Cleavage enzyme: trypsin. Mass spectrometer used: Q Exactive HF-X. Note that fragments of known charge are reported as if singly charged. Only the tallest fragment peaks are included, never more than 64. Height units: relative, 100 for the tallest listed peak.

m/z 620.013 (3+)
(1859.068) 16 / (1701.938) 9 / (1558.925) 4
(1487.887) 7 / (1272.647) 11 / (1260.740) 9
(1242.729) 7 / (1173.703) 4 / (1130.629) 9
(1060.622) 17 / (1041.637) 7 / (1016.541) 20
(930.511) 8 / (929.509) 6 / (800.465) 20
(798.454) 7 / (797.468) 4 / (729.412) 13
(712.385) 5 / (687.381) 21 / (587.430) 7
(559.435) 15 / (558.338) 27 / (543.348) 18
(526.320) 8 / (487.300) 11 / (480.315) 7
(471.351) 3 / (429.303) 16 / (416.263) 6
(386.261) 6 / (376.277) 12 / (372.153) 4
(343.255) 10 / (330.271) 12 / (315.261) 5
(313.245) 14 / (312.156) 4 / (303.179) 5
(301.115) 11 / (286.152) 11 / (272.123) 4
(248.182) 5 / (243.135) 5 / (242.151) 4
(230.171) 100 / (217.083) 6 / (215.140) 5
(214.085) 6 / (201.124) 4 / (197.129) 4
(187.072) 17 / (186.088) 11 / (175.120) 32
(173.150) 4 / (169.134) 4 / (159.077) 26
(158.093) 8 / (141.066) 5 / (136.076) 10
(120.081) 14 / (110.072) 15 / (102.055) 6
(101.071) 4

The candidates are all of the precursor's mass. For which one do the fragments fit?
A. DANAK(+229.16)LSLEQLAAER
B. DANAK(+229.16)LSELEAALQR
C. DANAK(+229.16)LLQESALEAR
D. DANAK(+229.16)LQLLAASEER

Pick B, DANAK(+229.16)LSELEAALQR. b and y ions matched to peaks: 8 for A, 12 for B, 6 for C and 6 for D.

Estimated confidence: 99%
Peak identities: 175.120 [y1], 303.179 [y2], 416.263 [y3], 487.300 [y4], 558.338 [y5], 687.381 [y6], 800.465 [y7], 1016.541 [y9], 187.072 [b2], 301.115 [b3], 372.153 [b4], 729.412 [b5], 158.093 [y1-NH3], 286.152 [y2-NH3], 712.385 [b5-NH3], 159.077 [a2], 272.123 [internal EAA], 543.348 [internal NAK(+229.16)], 101.071 [imm. Q], 102.055 [imm. E], 230.171 [intact tag]